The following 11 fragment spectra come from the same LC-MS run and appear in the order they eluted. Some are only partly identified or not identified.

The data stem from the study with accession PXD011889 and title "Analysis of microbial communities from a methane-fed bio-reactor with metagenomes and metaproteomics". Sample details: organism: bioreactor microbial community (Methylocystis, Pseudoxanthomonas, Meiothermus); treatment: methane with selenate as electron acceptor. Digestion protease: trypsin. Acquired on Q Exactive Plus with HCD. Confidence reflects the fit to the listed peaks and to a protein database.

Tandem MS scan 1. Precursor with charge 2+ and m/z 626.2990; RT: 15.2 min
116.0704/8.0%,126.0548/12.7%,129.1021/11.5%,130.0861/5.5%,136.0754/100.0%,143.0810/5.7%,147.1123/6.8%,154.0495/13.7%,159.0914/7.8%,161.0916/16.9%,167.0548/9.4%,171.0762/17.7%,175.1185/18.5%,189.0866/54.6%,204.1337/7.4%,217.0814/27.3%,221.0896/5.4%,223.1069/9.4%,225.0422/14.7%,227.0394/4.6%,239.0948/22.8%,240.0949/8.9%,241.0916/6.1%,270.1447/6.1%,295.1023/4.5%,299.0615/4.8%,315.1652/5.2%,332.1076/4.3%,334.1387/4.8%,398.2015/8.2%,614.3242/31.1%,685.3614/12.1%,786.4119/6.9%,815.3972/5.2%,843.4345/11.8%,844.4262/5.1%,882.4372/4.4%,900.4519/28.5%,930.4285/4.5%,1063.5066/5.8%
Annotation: no ion series assigned
What it could be: not identified

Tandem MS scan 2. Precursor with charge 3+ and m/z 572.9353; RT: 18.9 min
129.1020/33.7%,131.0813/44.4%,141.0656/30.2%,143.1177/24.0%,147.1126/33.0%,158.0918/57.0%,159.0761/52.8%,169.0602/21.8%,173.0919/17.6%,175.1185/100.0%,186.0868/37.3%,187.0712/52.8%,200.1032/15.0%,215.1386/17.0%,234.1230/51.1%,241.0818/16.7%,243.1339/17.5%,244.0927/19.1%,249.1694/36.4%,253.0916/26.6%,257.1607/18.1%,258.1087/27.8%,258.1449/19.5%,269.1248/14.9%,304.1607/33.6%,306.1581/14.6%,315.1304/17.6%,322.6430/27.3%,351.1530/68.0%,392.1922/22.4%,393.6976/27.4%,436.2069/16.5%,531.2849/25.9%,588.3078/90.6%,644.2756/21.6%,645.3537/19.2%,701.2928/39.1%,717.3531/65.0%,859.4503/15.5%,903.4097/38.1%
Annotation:
  175.12 y1 +R
  304.16 y2 +E
  531.28 y5 +GGI
  588.31 y6 +G
  717.35 y7 +E
  903.41 y9 +GE
  392.19 b3 +[+26.0157]-IHD
  644.28 b5 +HD
  322.64 b5++
  701.29 b6 +G
  351.15 b6++
  436.21 b8++ +LG
  158.09 y1-NH3
  249.17 a2
  159.08 int(GE-CO)
  169.06 int(GE-H2O)
  187.07 int(GE)
  215.14 int(IE-CO)
  243.13 int(IE)
  244.09 int(EGG)
  253.09 int(HD)
What it could be:
  [+26.0157]-IHDHDGLGEEGGGIER | probable
Share of listed intensity explained: 64% | Cleavages seen: 10 of 15 | Residues whose order the peaks leave open: I1-D3, H4-D5, G12-I14

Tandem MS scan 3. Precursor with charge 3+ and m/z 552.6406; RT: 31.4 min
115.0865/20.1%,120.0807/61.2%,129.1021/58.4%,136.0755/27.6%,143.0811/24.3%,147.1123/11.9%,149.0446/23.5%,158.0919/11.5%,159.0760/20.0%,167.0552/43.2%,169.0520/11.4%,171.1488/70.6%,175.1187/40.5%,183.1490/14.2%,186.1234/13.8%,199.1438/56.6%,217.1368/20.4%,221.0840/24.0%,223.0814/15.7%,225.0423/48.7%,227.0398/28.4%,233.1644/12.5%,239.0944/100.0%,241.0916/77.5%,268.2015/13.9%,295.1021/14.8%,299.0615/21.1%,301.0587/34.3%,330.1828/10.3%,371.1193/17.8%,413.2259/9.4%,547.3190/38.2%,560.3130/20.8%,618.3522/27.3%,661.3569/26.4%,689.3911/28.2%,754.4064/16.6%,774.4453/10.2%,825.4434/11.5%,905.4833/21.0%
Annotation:
  175.12 y1 +R
  560.31 y5
  159.08 b2 +AS
  754.41 b8
  825.44 b9 +A
  413.23 b9++
  158.09 y1-NH3
What it could be:
  ASGKPLAEAAAGAGVQTR isolated at M+1 | uncertain

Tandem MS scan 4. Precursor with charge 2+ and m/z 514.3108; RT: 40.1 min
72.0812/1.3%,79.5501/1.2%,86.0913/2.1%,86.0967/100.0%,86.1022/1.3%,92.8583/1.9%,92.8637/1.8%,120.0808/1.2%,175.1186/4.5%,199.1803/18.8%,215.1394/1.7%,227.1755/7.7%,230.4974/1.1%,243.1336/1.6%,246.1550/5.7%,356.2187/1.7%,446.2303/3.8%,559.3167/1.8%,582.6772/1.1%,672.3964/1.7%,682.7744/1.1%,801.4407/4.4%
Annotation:
  175.12 y1 +R
  246.16 y2 +A
  446.23 y4 +AQ[+0.9840]
  559.32 y5 +L
  672.40 y6 +L
  801.44 y7 +E
  227.18 b2 +IL
  356.22 b3 +E
  199.18 a2
  215.14 int(LE-CO)
  243.13 int(LE)
  86.10 imm L/I
What it could be:
  ILELLAQ[+0.9840]AR | secure
Share of listed intensity explained: 92% | Cleavages seen: 6 of 8 | Residues whose order the peaks leave open: A6-Q7

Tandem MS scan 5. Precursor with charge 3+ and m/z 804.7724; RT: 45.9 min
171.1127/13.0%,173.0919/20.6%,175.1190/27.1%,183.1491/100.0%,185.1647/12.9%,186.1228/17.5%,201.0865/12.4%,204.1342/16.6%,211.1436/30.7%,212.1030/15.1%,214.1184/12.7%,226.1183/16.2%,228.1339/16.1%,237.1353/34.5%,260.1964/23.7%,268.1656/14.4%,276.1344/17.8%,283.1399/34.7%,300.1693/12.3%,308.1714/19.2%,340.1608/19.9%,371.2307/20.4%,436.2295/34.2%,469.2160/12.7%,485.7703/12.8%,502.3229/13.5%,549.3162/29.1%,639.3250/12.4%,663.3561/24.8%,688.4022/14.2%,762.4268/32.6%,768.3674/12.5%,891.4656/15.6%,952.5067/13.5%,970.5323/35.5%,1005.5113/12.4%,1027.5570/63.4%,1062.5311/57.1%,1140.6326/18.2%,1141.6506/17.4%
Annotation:
  260.20 y2 +IK
  502.32 y4 +IE
  688.40 y5 +W
  970.53 y8 +PGQ
  485.77 y8++
  1027.56 y9 +G
  1140.63 y10 +I
  237.14 b2 +VH
  308.17 b3 +A
  436.23 b4 +Q
  549.32 b5 +I
  663.36 b6 +N
  762.43 b7 +V
  891.47 b8 +E
  1005.51 b10 +GG
  1062.53 b11 +G
  371.23 y3-H2O
  171.11 int(IG)
  183.15 int(PI-CO)
  186.12 int(NV-CO)
  211.14 int(PI)
  212.10 int(GGP)
  214.12 int(NV)
  228.13 int(IN)
  268.17 int(GPI)
  283.14 int(PGQ)
  300.17 int(WI)
  340.16 int(GPGQ)
  469.22 int(PGQW)
What it could be:
  VHAQINVEGGGPIIGPGQWIEIK | secure
Share of listed intensity explained: 81% | Cleavages seen: 15 of 22 | Peptide ends: one end was not made by the enzyme | Residues whose order the peaks leave open: V1-H2, P12-I13, P16-Q18, I20-E21, I22-K23

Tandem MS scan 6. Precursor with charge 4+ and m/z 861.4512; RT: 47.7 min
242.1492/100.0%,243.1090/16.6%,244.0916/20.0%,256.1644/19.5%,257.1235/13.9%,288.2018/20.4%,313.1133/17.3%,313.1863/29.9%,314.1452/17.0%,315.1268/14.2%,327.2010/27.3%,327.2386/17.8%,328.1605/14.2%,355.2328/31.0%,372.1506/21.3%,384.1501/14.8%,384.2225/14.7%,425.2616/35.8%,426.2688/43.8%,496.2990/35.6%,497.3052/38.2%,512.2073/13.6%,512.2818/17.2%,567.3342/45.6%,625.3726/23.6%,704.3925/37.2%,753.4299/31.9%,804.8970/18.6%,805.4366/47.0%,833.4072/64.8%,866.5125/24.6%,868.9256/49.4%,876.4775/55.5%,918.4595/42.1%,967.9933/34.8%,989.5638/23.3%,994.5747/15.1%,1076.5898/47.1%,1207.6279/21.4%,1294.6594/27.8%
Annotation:
  288.20 y2 +LR
  967.99 y19++
  242.15 b3 +AVA
  355.23 b4 +L
  426.27 b5 +A
  497.31 b6 +A
  625.37 b7 +Q
  753.43 b8 +Q
  866.51 b9 +I
  994.57 b10 +Q
  327.24 a4
  244.09 int(AGD)
  256.16 int(ALA)
  257.12 int(QAG)
  313.19 int(IQA)
  327.20 int(ALAA)
  328.16 int(AQQ)
  372.15 int(QAGD)
  384.22 int(LAAQ)
What it could be:
  AVALAAQQIQAGDASIIVAGGQ[-17.0265]ESMSLAPHASQLR | outside chance
  AVALAAQQIQAGDASIIVAGGQESMSLAPHASQ[-17.0265]LR | outside chance
The fragments leave the site open.

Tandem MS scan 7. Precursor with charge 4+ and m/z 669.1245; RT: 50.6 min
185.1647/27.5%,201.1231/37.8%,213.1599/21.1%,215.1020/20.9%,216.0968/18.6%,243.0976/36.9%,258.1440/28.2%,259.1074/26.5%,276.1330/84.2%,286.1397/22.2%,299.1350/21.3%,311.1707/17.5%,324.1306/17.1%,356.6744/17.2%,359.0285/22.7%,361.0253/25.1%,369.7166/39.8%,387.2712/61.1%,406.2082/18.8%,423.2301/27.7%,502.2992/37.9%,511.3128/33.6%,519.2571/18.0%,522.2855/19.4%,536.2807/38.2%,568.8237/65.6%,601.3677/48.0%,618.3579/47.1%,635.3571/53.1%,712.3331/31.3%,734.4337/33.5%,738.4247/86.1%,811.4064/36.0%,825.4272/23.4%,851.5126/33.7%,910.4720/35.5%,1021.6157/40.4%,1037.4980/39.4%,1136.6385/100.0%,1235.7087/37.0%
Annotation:
  387.27 y3 +LVR
  502.30 y4 +D
  601.37 y5 +V
  738.42 y6 +H
  369.72 y6++
  851.51 y7 +L
  1021.62 y9 +GL
  511.31 y9++
  1136.64 y10 +N[+0.9840]
  568.82 y10++
  1235.71 y11 +V
  618.36 y11++
  276.13 b2 +FQ
  712.33 b6
  356.67 b6++
  811.41 b7 +V
  406.21 b7++
  910.47 b8 +V
  259.11 b2-NH3
  185.16 int(LV-CO)
  201.12 int(VT)
  213.16 int(LV)
  215.10 int(VN[+0.9840])
  216.10 int(GAS)
  258.14 int(VTG)
  286.14 int(N[+0.9840]GL)
  324.13 int(ADH)
What it could be:
  FQLADHVVVTGASLVN[+0.9840]GLLHVDLVR | probable
Share of listed intensity explained: 74% | Cleavages seen: 12 of 24 | Residues whose order the peaks leave open: F1-Q2, L3-H6, V9-L14, G17-L18, L23-R25

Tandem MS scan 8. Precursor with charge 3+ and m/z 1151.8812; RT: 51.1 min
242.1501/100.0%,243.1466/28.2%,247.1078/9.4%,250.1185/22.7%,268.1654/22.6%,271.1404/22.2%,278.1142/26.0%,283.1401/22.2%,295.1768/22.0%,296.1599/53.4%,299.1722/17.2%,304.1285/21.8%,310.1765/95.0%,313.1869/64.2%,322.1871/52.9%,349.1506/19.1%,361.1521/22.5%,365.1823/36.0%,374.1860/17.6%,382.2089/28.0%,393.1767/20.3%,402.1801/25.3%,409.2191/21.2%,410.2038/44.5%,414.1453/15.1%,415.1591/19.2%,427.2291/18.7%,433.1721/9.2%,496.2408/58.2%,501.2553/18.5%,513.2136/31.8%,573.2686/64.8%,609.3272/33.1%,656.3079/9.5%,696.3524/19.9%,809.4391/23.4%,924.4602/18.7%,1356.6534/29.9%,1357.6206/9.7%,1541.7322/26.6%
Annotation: no ion series assigned
What it could be: no peptide assigned

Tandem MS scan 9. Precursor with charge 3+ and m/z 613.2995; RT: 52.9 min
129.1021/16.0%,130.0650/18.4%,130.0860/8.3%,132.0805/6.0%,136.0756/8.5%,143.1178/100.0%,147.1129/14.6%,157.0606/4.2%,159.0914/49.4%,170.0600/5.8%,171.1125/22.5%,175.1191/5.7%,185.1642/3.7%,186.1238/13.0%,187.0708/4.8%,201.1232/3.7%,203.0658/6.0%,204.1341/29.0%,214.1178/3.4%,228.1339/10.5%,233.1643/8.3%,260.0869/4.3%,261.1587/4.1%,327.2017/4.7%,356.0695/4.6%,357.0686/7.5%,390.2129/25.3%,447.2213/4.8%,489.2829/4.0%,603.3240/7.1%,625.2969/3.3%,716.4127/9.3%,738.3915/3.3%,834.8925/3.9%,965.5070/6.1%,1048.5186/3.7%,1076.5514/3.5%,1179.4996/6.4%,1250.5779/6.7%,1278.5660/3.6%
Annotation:
  147.11 y1 +K
  204.13 y2 +G
  390.21 y3 +W
  489.28 y4 +V
  603.32 y5 +N
  716.41 y6 +L
  171.11 b2 +GL
  129.10 y1-H2O
  130.09 y1-NH3
  186.12 y2-H2O
  143.12 a2
  201.12 int(LS)
  203.07 int(SD)
  214.12 int(NV)
  228.13 int(QV)
  260.09 int(SDG)
  327.20 int(VLN)
  159.09 imm W
What it could be:
  GLSDGEWQQVLNVWGK and a sodium ion in place of a proton (+21.982 Da), position not fixed by the fragments | uncertain

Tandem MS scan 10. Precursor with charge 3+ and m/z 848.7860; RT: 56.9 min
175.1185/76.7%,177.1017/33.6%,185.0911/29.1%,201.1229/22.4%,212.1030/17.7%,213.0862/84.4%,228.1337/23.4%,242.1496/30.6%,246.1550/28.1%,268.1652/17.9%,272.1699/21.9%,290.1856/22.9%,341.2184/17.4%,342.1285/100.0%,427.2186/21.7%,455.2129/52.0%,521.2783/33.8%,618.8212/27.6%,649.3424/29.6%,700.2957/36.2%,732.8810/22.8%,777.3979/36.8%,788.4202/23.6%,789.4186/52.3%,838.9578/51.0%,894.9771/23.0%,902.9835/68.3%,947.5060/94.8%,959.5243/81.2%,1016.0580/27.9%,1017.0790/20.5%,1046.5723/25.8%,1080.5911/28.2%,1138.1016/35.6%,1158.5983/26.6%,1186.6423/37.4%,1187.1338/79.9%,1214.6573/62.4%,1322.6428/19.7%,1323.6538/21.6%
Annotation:
  175.12 y1 +R
  246.16 y2 +A
  521.28 y4 +FQ
  649.34 y5 +Q
  777.40 y6 +Q
  947.51 y8 +GL
  1046.57 y9 +V
  1214.66 y11 +PA
  732.88 y13++ +VE[+21.9819]
  789.42 y14++ +I
  838.96 y15++ +V
  902.98 y16++ +Q
  959.52 y17++ +L
  1016.06 y18++ +L
  1138.10 y20++ +DE
  1186.64 y21++ +P
  1080.59 b10
  242.15 a3
  185.09 int(PD-CO)
  213.09 int(PD)
  228.13 int(QV)
  268.17 int(PAV)
  341.22 int(LQV)
  342.13 int(PDE)
  455.21 int(PDEL)
  1187.13 y21++ isotope
What it could be:
  TAPDELLQVIVEPAVGLQQFQAR plus a sodium ion in place of a proton (+21.982 Da), site not determined | probable

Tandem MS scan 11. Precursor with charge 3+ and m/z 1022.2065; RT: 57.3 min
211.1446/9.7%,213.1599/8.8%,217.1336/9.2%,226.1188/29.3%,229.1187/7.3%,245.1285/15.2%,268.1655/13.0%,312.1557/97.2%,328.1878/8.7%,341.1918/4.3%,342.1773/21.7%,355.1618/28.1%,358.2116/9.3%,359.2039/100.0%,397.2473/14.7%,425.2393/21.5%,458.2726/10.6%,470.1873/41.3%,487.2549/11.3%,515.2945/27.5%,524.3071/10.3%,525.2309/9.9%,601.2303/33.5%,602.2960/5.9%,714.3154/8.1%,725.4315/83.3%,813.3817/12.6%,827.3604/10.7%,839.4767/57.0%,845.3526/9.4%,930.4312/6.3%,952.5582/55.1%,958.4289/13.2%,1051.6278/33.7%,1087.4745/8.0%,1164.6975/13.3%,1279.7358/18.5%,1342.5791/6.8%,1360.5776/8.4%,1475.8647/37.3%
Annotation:
  359.20 y3 +PSR
  458.27 y4 +V
  515.29 y5 +G
  725.43 y7 +PL
  839.48 y8 +N
  952.56 y9 +L
  1051.63 y10 +V
  1279.74 y12 +DI
  1475.86 y14 +PV
  213.16 b2 +IV
  341.19 y3-H2O
  342.18 y3-NH3
  211.14 int(PL)
  217.13 int(PF-CO)
  226.12 int(PQ)
  229.12 int(DI)
  245.13 int(PF)
  268.17 int(PLG)
  312.16 int(PVD)
  328.19 int(VDI)
  355.16 int(PQE)
  358.21 int(PFL)
  425.24 int(PVDI)
  470.19 int(PQED)
  487.25 int(PFLE)
  524.31 int(PVDIV)
What it could be:
  IVPQEDM[+15.9949]PFLEDGTPVDIVLNPLGVPSR isolated at M+1 | uncertain
  IVPQEDMP[+15.9949]FLEDGTPVDIVLNPLGVPSR isolated at M+1 | uncertain
The fragments leave the site open.